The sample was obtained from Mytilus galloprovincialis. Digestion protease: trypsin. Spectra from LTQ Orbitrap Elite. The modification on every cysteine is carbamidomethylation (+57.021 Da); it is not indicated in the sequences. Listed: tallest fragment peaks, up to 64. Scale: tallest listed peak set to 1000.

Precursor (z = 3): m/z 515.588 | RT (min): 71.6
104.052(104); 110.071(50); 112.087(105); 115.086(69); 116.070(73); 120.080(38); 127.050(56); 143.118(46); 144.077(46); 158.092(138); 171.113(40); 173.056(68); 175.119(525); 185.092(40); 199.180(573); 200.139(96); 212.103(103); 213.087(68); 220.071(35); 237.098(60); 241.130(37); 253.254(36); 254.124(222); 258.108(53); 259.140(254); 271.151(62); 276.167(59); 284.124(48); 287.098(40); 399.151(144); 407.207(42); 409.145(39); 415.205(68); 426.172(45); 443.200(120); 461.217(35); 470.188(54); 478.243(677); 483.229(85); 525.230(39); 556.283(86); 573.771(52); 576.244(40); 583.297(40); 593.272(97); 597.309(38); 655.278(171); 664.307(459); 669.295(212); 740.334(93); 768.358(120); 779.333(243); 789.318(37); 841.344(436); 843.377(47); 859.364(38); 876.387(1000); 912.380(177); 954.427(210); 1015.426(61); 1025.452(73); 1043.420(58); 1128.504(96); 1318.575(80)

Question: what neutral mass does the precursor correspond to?
It comes to 1543.742 Da, via (m/z − 1.00728) × 3.

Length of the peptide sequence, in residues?
Residues: 14.

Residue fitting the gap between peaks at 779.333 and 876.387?
The interval measures 97.054 and matches proline (P), residue mass 97.053.

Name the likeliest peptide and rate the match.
{"LLGDNRPDADAMTR": "99%"}

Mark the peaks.
- immonium M, 104.05
- immonium R-NH3, 112.09
- internal-LG-CO, 143.12
- y1-NH3, 158.09
- internal-LG, 171.11
- internal-GD, 173.06
- y1, 175.12
- internal-PD-CO, 185.09
- a2, 199.18
- internal-PD, 213.09
- internal-ADA, 258.11
- y2-NH3, 259.14
- internal-NR, 271.15
- y2, 276.17
- internal-PDA, 284.12
- internal-GDN, 287.10
- internal-PDAD, 399.15
- y3, 407.21
- internal-GDNR, 443.20
- y4-NH3, 461.22
- internal-PDADA, 470.19
- y4, 478.24
- internal-DNRP, 483.23
- y10(2+), 573.77
- y5-NH3, 576.24
- y5, 593.27
- y6, 664.31
- y7, 779.33
- y8-NH3, 859.36
- y8, 876.39
- y12, 1318.58

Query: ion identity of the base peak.
m/z 876.387 is assigned as y8, that is, the last 8 residues (PDADAMTR), charge 1+.